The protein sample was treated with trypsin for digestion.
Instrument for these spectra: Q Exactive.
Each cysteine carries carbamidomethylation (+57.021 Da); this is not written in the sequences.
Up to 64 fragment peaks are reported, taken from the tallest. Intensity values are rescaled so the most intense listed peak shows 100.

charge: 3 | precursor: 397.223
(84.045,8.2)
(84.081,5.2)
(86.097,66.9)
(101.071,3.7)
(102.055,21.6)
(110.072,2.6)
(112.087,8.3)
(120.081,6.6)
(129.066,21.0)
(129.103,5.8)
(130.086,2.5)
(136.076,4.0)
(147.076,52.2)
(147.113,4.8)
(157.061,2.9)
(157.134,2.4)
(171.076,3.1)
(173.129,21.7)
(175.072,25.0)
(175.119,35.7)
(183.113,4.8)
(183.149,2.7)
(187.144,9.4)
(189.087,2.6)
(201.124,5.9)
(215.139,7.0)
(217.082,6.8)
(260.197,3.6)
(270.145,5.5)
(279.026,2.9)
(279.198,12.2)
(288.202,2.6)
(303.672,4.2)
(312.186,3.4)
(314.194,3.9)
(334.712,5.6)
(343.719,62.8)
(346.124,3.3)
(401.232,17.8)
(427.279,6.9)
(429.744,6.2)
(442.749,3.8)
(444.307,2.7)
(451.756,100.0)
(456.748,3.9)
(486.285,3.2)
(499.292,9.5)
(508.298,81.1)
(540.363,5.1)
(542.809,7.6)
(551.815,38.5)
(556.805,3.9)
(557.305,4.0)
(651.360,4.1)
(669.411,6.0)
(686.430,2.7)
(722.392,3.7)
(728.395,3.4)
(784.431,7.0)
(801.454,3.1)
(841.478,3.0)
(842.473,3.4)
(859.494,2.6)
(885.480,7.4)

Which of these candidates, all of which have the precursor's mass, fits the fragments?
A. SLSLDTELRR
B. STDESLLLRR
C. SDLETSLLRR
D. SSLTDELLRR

D (SSLTDELLRR).

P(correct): 99%
Fragment ions: E-H2O immonium 84.045, L/I immonium 86.097, E immonium 102.055, R-NH3 immonium 112.087, a2 147.076, b2-H2O 157.061, SL-CO internal 173.129, b2 175.072, y1 175.119, SL-H2O internal 183.113, LT-CO internal 187.144, TD-CO internal 189.087, SL internal 201.124, LT internal 215.139, TD internal 217.082, b3-H2O 270.145, y4 2+ 279.198, y2-NH3 314.194, y5-H2O 2+ 334.712, y5 2+ 343.719, TDE internal 346.124, y6 2+ 401.232, y3-NH3 427.279, y7-H2O 2+ 442.749, y3 444.307, y7 2+ 451.756, y8-H2O 2+ 499.292, y8 2+ 508.298, y4-NH3 540.363, y9-H2O 2+ 542.809, y9 2+ 551.815, y5-NH3 669.411, y5 686.430, y6-NH3 784.431, y6 801.454, y7-NH3 885.480